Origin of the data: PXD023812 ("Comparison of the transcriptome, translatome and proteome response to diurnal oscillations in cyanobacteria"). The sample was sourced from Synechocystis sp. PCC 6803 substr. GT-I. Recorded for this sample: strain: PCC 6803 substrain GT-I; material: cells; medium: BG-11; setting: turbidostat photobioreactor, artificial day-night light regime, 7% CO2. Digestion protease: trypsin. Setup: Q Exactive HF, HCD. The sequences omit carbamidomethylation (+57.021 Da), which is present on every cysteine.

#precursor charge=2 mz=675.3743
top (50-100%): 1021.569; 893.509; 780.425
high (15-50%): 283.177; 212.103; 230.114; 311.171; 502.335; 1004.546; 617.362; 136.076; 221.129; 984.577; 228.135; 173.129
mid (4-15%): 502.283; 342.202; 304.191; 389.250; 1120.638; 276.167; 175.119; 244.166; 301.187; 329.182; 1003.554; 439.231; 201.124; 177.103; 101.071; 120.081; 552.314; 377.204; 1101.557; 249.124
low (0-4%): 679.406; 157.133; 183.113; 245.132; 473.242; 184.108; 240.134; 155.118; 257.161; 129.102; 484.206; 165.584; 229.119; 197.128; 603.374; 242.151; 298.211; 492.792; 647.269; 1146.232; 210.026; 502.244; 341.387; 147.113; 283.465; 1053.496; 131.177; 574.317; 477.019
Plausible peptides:
  AGTVQLYDLLTR (very high, 99%)
PTMs: none | Theoretical neutral mass: 1348.7351 Da | Source protein: Hydrogenase subunit (hoxF, P74024) | Protein positions: 468-479 | Protein's organism: Synechocystis sp. | Measured neutral mass: 1348.734 Da
Peaks accounted for: a2 at 101.071 | immonium Y at 136.076 | internal-TV-CO at 173.129 | y1 at 175.119 | internal-TV-H2O at 183.113 | internal-TV at 201.124 | b3-H2O at 212.103 | internal-VQ at 228.135 | internal-DL at 229.119 | b3 at 230.114 | internal-QL at 242.151 | y2 at 276.167 | a4 at 301.187 | b4-H2O at 311.171 | b4 at 329.182 | internal-DLL at 342.202 | y3 at 389.250 | b5-H2O at 439.231 | y8-H2O++ at 502.283 | y4 at 502.335 | b6-H2O at 552.314 | y5 at 617.362 | y6 at 780.425 | y7 at 893.509 | y8-H2O at 1003.554 | y8-NH3 at 1004.546 | y8 at 1021.569 | y9 at 1120.638